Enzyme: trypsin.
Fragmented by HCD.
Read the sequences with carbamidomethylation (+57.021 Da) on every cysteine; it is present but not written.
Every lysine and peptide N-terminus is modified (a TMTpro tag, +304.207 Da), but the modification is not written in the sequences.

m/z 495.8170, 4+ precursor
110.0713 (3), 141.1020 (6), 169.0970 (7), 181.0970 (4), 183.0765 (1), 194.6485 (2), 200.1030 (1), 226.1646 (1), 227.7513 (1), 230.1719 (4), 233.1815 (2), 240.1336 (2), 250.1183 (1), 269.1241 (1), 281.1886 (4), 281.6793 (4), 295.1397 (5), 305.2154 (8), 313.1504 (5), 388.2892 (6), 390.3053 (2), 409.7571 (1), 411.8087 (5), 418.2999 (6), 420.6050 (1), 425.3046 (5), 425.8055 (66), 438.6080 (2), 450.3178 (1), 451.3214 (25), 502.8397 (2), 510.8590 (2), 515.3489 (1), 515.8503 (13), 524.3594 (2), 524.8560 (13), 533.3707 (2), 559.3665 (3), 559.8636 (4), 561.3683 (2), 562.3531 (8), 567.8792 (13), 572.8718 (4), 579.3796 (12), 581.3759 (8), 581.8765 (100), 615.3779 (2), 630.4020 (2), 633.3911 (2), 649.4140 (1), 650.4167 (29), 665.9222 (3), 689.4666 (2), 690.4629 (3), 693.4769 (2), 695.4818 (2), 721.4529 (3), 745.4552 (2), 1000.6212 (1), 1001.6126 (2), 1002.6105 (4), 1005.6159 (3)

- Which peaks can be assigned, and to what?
  451.3214: y1 | 226.1646: y1++ | 579.3796: y2 | 650.4167: y3 | 721.4529: y4 | 409.7571: y5++ | 418.2999: b1 | 425.8055: b2++ | 524.8560: b4++ | 581.8765: b5++ | 630.4020: b6++ | 665.9222: b7++ | 561.3683: y2-H2O | 562.3531: y2-NH3 | 281.6793: y2-NH3++ | 633.3911: y3-NH3 | 515.8503: b4-H2O++ | 572.8718: b5-H2O++ | 390.3053: a1 | 141.1020: int PA-CO | 169.0970: int PA | 200.1030: int AQ | 240.1336: int PAA | 295.1397: int PTN-H2O | 313.1504: int PTN | 745.4552: int KPTN | 305.2154: tag ion

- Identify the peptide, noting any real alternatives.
  #1 LKPTNPAAQK (confidence 0.99)

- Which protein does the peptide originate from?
  Nuclear pore complex protein Nup98-Nup96 (NUP98, P52948), residues 533 to 542.

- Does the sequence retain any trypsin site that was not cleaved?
  Missed sites: 0.

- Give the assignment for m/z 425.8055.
  It is b2++ at m/z 425.8055: the first 2 residues (LK), charge 2+.

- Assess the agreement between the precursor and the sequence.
  The computed m/z is 495.8160; the error is therefore +2.0 ppm.